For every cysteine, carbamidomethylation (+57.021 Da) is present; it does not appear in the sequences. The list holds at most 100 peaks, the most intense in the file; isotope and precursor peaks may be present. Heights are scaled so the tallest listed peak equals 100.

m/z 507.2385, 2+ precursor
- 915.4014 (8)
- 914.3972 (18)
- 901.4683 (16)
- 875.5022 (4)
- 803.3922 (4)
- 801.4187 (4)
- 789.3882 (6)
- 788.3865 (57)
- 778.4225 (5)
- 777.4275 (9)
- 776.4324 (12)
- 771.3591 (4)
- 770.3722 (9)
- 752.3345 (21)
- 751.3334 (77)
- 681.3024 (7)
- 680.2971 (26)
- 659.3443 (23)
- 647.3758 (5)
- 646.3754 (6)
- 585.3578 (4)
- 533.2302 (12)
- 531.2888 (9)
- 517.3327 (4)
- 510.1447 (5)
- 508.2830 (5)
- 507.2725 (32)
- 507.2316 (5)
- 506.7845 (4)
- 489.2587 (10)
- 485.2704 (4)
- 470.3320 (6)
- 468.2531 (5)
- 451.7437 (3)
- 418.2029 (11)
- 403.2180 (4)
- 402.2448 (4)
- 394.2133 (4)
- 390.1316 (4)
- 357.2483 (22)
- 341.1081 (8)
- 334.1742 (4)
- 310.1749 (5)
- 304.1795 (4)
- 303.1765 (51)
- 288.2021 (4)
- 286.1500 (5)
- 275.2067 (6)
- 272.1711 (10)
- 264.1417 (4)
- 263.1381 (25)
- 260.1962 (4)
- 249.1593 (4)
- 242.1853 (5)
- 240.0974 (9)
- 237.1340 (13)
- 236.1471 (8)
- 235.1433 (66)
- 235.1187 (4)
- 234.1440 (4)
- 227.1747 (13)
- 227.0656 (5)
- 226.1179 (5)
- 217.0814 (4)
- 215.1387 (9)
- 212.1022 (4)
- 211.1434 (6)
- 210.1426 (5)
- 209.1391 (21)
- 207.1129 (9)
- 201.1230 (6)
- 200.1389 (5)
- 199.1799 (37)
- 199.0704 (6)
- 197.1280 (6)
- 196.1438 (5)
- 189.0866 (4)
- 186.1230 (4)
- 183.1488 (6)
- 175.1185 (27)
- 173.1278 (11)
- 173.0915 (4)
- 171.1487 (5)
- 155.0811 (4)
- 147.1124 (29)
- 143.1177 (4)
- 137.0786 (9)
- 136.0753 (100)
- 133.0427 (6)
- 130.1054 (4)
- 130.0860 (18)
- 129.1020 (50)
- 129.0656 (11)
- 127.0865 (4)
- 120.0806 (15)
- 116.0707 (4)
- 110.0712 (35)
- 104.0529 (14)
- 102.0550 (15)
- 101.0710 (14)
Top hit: VYAFDDQR
Posterior probability: 99%
Lower-ranked matches: none
PTMs: none
Elemental formula: C45H64N12O15
Precursor mass error: +1.0 ppm
Backbone bonds with an ion: 7 of 7
Measured neutral mass: 1012.462 Da
Termini: one end was not made by the enzyme
Explained peaks:
m/z 101.0710: imm Q
m/z 120.0806: imm F
m/z 136.0753: imm Y
m/z 137.0786: imm Y isotope
m/z 175.1185: y1
m/z 235.1433: a2
m/z 236.1471: a2 isotope
m/z 263.1381: b2
m/z 264.1417: b2 isotope
m/z 286.1500: y2-17
m/z 303.1765: y2
m/z 304.1795: y2 isotope
m/z 334.1742: b3
m/z 418.2029: y3
m/z 533.2302: y4
m/z 680.2971: y5
m/z 681.3024: y5 isotope
m/z 751.3334: y6
m/z 752.3345: y6 isotope
m/z 914.3972: y7
m/z 915.4014: y7 isotope

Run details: Source organism: Actinia fragacea. Experimental condition: material: nematocysts; extract: SDT buffer protein extract, trypsin digest. The digesting enzyme was trypsin. Note that the instrument was Q Exactive HF.